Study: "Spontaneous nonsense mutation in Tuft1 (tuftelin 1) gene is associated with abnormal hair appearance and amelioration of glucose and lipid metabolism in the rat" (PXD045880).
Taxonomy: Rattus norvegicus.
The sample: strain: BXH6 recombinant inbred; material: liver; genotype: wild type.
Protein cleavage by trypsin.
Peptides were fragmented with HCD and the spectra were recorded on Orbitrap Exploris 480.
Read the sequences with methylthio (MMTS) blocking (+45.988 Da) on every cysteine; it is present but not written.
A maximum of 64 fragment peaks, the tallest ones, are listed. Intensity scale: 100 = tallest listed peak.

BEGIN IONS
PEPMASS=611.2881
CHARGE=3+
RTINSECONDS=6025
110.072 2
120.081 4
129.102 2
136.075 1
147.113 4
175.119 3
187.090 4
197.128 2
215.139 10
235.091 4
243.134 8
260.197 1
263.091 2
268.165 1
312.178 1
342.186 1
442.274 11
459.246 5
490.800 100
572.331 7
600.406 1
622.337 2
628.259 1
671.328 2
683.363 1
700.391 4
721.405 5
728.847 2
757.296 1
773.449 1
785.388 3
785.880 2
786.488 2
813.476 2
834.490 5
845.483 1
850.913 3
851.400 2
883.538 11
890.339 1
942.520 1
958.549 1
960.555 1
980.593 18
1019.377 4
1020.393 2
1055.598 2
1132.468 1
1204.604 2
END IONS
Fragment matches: 110.072 -> Imm-H | 120.081 -> Imm-F | 175.119 -> y1 | 235.091 -> a2 | 263.091 -> b2 | 312.178 -> y2 | 342.186 -> y5-NH3(2+) | 459.246 -> y3 | 572.331 -> y4 | 628.259 -> b5 | 671.328 -> y10(2+) | 683.363 -> y5-NH3 | 700.391 -> y5 | 728.847 -> y11(2+) | 785.388 -> y12(2+) | 813.476 -> y6 | 850.913 -> y13(2+) | 890.339 -> b7 | 942.520 -> y7 | 1019.377 -> b8 | 1055.598 -> y8 | 1132.468 -> b9 | 1204.604 -> y9
Rank 1: MMLDHCLELQLFHR
ID confidence: 99%
Competing matches: none
Mods: only the fixed ones
Molecular formula: C79H126N22O20S4
Error: +1.3 ppm
Measured neutral mass: 1830.842 Da
Order taken from the database: none
Likely interfering peptide: LEPPWIQVLK/2 at m/z 611.87, with 147.113 -> y1 | 243.134 -> b2 | 260.197 -> y2 | 600.406 -> y5 | 786.488 -> y6 | 883.538 -> y7 | 980.593 -> y8